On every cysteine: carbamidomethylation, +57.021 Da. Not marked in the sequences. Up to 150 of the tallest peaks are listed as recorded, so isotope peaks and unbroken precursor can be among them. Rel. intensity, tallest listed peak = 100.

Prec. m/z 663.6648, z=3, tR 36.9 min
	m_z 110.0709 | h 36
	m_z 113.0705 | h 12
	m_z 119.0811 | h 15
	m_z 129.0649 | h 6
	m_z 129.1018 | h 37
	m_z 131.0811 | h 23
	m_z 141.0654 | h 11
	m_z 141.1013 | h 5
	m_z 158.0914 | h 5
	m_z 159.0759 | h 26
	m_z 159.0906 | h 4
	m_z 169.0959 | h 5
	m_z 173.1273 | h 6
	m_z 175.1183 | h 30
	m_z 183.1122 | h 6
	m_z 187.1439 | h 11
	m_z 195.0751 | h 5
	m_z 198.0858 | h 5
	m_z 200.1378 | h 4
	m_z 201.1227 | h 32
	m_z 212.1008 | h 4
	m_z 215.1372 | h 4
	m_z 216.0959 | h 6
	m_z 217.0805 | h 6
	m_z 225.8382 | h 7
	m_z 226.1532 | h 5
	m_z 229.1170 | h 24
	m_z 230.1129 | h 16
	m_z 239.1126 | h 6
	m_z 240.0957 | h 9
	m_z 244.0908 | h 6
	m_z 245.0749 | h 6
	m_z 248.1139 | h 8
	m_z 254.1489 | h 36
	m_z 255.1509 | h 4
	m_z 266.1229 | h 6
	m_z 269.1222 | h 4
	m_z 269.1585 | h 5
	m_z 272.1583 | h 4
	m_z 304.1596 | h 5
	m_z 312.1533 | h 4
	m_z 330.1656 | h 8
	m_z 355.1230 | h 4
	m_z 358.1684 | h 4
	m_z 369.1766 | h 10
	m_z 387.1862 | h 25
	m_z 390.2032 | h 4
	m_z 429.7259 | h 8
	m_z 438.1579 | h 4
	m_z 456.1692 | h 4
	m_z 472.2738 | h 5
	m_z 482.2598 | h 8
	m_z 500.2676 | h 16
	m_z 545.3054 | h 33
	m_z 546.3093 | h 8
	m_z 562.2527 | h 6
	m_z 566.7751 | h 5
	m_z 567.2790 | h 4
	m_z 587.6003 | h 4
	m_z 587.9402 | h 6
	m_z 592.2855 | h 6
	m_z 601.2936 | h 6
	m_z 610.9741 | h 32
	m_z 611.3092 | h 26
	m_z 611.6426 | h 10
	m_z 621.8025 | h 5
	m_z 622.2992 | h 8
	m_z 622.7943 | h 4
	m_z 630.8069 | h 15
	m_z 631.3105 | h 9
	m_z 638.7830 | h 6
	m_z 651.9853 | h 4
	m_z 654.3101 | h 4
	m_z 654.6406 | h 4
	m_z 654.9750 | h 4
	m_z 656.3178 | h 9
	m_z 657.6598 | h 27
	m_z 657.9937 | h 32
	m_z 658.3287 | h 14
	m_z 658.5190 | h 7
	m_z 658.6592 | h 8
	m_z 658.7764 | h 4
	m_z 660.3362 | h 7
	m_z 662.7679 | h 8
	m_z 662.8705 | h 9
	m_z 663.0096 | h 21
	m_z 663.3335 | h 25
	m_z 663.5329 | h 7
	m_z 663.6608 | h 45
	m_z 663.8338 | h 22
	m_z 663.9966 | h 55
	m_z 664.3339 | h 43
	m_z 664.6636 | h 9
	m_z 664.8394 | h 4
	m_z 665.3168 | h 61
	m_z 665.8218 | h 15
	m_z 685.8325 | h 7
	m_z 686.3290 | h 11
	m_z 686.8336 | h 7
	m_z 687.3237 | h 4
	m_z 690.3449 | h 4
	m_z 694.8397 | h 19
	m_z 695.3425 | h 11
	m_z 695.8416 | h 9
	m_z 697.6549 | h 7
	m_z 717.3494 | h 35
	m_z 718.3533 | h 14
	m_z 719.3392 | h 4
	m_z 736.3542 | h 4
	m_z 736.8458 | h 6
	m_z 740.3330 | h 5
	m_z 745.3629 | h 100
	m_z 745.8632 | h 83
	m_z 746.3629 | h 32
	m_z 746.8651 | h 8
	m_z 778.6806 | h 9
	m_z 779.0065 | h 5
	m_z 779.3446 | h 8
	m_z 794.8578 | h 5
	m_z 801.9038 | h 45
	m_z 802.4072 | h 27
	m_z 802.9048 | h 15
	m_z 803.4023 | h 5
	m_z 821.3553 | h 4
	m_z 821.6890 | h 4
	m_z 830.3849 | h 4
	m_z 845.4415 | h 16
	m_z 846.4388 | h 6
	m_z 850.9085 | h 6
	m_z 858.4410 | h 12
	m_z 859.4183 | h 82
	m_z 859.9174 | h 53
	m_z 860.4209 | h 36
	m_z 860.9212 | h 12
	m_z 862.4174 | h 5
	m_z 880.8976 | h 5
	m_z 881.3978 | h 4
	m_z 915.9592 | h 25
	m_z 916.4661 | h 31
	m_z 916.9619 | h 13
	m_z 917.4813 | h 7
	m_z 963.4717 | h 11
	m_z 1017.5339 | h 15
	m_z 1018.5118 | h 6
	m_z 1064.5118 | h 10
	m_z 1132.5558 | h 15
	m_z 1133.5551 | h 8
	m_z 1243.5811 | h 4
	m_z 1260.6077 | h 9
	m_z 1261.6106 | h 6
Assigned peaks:
131.0811  a2
141.0654  b2-H2O
158.0914  y1-NH3
159.0759  b2
175.1183  y1
187.1439  internal TL-CO
200.1378  internal AK
201.1227  internal LD-CO
212.1008  internal TQ-H2O
215.1372  internal TL
216.0959  internal QD-CO
217.0805  internal DT
229.1170  internal LD
230.1129  internal TQ
244.0908  internal QD
254.1489  b3-H2O
255.1509  b3-H2O 13C
272.1583  b3
304.1596  y2
312.1533  internal TLD-H2O
330.1656  internal TLD
358.1684  internal TQQ
369.1766  b4-H2O
387.1862  b4
472.2738  a5
482.2598  b5-H2O
500.2676  b5
545.3054  y4
546.3093  y4 13C
566.7751  y10++
567.2790  y10++ 13C
610.9741  y16+++
611.3092  y16+++ 13C
611.6426  y16+++ 13C2
621.8025  y11-H2O++
622.2992  y11-NH3++
630.8069  y11++
631.3105  y11++ 13C
657.6598  p-H2O+++
657.9937  p-H2O+++ 13C
658.3287  p-H2O+++ 13C2
658.6592  p-H2O+++ 13C3
660.3362  y5
663.6608  p+++
663.9966  p+++ 13C
664.3339  p+++ 13C2
664.6636  p+++ 13C3
685.8325  y12-H2O++
686.3290  y12-NH3++
686.8336  y12-NH3++ 13C
694.8397  y12++
695.3425  y12++ 13C
695.8416  y12++ 13C2
717.3494  y6
718.3533  y6 13C
736.3542  y13-H2O++
736.8458  y13-NH3++
745.3629  y13++
745.8632  y13++ 13C
746.3629  y13++ 13C2
746.8651  y13++ 13C3
801.9038  y14++
802.4072  y14++ 13C
802.9048  y14++ 13C2
803.4023  y14++ 13C3
845.4415  y7
846.4388  y7 13C
850.9085  y15-NH3++
859.4183  y15++
859.9174  y15++ 13C
860.4209  y15++ 13C2
860.9212  y15++ 13C3
915.9592  y16++
916.4661  y16++ 13C
916.9619  y16++ 13C2
1017.5339  y9
1132.5558  y10
1133.5551  y10 13C
1243.5811  y11-NH3
1260.6077  y11
1261.6106  y11 13C
Best hit: GTLDITQQDTAKGDQLER [confident]
Precursor mass error: -4.3 ppm | Backbone bonds with an ion: 14 of 17 | Species: Homo sapiens | Measured neutral mass: 1987.973 Da

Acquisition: The sample under study is from Homo sapiens. Conditions of this sample: strain: Expi293F; material: purified recombinant PBAF complex bound to acetylated nucleosome; treatment: DSS cross-linking with ADP-BeF3. Enzyme used for proteolysis: trypsin. For these measurements the instrument was Q Exactive and fragmentation was done by HCD.